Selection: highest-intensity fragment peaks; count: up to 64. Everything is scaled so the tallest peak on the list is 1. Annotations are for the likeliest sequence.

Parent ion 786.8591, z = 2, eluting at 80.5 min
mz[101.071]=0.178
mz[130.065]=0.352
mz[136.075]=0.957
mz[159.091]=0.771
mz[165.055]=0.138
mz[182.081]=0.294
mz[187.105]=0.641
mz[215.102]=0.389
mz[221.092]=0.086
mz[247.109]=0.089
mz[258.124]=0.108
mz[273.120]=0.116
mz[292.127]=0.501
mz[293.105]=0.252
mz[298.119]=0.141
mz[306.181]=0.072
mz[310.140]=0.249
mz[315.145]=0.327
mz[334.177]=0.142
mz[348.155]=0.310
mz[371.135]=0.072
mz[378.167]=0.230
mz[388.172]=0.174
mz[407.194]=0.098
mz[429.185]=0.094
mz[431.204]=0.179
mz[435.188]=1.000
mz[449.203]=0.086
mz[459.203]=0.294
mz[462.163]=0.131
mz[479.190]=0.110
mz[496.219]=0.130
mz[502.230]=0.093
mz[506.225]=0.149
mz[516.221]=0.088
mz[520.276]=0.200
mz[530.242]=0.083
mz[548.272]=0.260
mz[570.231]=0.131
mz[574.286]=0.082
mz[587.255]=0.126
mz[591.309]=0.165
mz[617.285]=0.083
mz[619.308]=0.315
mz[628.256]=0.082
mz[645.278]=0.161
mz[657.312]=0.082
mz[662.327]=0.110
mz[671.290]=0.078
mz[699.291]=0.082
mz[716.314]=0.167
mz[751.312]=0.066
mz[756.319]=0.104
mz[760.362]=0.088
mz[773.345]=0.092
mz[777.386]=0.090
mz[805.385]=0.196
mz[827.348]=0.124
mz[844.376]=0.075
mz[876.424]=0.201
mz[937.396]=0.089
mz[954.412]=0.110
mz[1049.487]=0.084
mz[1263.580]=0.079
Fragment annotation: {"182.081": "y1", "310.140": "y2", "496.219": "y3", "954.412": "y7", "215.102": "b2", "378.167": "b3", "435.188": "b4", "548.272": "b5", "619.308": "b6", "805.385": "b7", "876.424": "b8", "1263.580": "b11", "292.127": "y2-H2O", "479.190": "y3-NH3", "751.312": "y6-NH3", "187.105": "a2", "407.194": "a4", "520.276": "a5", "221.092": "int. YG", "258.124": "int. AW", "273.120": "int. ASN", "315.145": "int. WQ", "334.177": "int. YGI", "429.185": "int. NWQ", "516.221": "int. SNWQ", "101.071": "imm Q", "136.075": "imm Y", "159.091": "imm W"}
Ranked matches:
1. DVYGIAWASNWQY | 99%
PTMs: none
Calculated mass: 1571.7045 Da
Error: -0.5 ppm
Matched intensity: 63%
Backbone bonds with an ion: 10 of 12
Observed mass: 1571.704 Da
Residues the ladder does not order: D1-V2, S9-N10

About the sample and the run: Proteolysis was carried out with trypsin.